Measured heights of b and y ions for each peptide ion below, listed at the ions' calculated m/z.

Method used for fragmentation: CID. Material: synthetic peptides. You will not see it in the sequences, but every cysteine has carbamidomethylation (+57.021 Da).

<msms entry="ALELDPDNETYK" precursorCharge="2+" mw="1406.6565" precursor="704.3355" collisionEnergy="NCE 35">
<peak_mz>310.176 314.171 411.224 427.255 433.698 491.212 540.266 542.282 612.275 654.309 668.817 769.336 866.389 868.405 981.416 997.447 1094.500 1098.495 1223.543 1261.558</peak_mz>
<y>10 140 50 110 100 30 20 370 140 30 30 20 999 30 490 20 250 10 70 20</y>
<ion>"y2" "b3" "y3" "b4" "y7(2+)" "y8(2+)" "y4" "b5" "y10(2+)" "y5" "y11(2+)" "y6" "y7" "b8" "y8" "b9" "y9" "b10" "y10" "b11"</ion>
</msms>

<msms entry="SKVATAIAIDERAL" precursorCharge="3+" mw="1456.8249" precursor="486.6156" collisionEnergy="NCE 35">
<peak_mz>203.139 216.134 302.158 336.208 359.240 371.727 386.240 394.219 428.269 450.761 536.803 550.303 558.325 572.322 603.310 621.856 628.354 663.872 671.409 716.394 742.446 787.431 855.530</peak_mz>
<y>30 50 60 110 599 400 40 230 480 60 10 50 120 20 949 20 300 999 280 360 470 220 20</y>
<ion>"y2" "b2" "y5(2+)" "b7(2+)" "y3" "b8(2+)" "b4" "y7(2+)" "b9(2+)" "y8(2+)" "y10(2+)" "b11(2+)" "b6" "y11(2+)" "y5" "y12(2+)" "b12(2+)" "b13(2+)" "b7" "y6" "b8" "y7" "b9"</ion>
</msms>

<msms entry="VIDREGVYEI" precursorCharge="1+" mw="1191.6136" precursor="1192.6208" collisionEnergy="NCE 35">
<peak_mz>484.288 613.330 670.352 769.420 865.441 932.484 980.468 1061.526</peak_mz>
<y>60 60 20 40 999 100 50 460</y>
<ion>"b4" "b5" "b6" "b7" "y7" "b8" "y8" "b9"</ion>
</msms>

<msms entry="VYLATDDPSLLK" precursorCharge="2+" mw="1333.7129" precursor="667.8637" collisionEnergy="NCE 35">
<peak_mz>260.197 263.139 373.281 376.223 444.737 447.260 460.313 536.798 548.308 557.366 618.330 778.362 787.420 888.467 959.504 962.447 1072.589 1075.531 1188.615 1235.652</peak_mz>
<y>40 480 20 350 10 250 20 310 110 350 80 150 400 959 999 10 899 80 160 20</y>
<ion>"y2" "b2" "y3" "b3" "y8(2+)" "b4" "y4" "y10(2+)" "b5" "y5" "y11(2+)" "b7" "y7" "y8" "y9" "b9" "y10" "b10" "b11" "y11"</ion>
</msms>

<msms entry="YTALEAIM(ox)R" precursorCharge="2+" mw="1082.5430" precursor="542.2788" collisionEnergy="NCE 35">
<peak_mz>175.119 265.118 318.163 322.154 336.155 374.705 410.223 435.238 449.239 460.747 506.276 578.282 635.318 649.319 748.402 762.403 819.439 909.439 920.487</peak_mz>
<y>49 244 256 110 134 12 85 231 207 37 500 317 828 134 402 73 999 73 61</y>
<ion>"y1" "b2" "y5(2+)" "y2" "b3" "y6(2+)" "y7(2+)" "y3" "b4" "y8(2+)" "y4" "b5" "y5" "b6" "y6" "b7" "y7" "b8" "y8"</ion>
</msms>

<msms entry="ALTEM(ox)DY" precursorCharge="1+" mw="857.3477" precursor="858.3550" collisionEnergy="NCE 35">
<peak_mz>286.176 297.108 415.219 444.144 562.254 573.186 674.234 677.281 787.318</peak_mz>
<y>20 50 80 679 340 140 999 929 30</y>
<ion>"b3" "y2" "b4" "y3" "b5" "y4" "y5" "b6" "y6"</ion>
</msms>

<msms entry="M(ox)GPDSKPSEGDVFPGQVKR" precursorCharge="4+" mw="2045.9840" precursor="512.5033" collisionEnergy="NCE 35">
<peak_mz>177.452 205.064 342.711 402.282 416.245 417.144 465.780 473.203 501.713 504.176 523.293 530.341 544.290 551.804 559.227 587.362 608.761 614.983 632.271 633.990 659.841 682.295 684.415 708.367 816.356</peak_mz>
<y>53 158 579 53 263 315 210 683 210 263 105 53 999 579 210 158 421 946 105 789 158 210 473 579 53</y>
<ion>"y4(3+)" "b2" "y6(2+)" "y3" "y7(2+)" "b4" "y8(2+)" "b9(2+)" "b10(2+)" "b5" "y9(2+)" "y4" "y15(3+)" "y10(2+)" "b11(2+)" "y5" "b12(2+)" "y17(3+)" "b6" "y18(3+)" "y12(2+)" "b13(2+)" "y6" "y13(2+)" "b8"</ion>
</msms>

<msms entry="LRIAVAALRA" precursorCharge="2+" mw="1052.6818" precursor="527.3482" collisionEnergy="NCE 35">
<peak_mz>246.156 270.192 312.713 348.232 359.240 383.277 392.756 404.774 430.277 454.314 470.806 482.824 501.314 553.382 600.383 624.419 671.420 695.456 784.504 808.540 940.605</peak_mz>
<y>20 130 20 30 20 50 20 50 90 150 170 629 999 80 170 140 340 380 549 220 20</y>
<ion>"y2" "b2" "b6(2+)" "b7(2+)" "y3" "b3" "y8(2+)" "b8(2+)" "y4" "b4" "y9(2+)" "b9(2+)" "y5" "b5" "y6" "b6" "y7" "b7" "y8" "b8" "y9"</ion>
</msms>